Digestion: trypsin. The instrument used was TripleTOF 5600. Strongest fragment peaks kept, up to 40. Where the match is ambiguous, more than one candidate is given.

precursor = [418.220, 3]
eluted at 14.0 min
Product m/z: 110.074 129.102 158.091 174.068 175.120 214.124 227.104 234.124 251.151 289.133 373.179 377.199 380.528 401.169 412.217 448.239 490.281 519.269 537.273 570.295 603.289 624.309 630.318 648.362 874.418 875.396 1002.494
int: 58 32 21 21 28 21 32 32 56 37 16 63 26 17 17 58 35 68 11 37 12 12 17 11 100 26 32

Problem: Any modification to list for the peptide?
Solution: No, none to report.

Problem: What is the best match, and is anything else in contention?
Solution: LHKPEEAAAMR (0.99)

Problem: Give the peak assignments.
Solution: 110.074 is Imm-H; 158.091 is y1-17; 175.120 is y1; 227.104 is PE internal; 251.151 is b2; 289.133 is y2-17; 377.199 is y3; 380.528 is y10^3; 401.169 is EEAA internal; 412.217 is prec-18^3; 448.239 is y4; 519.269 is y5; 570.295 is y10^2; 630.318 is y6-18; 874.418 is y8; 1002.494 is y9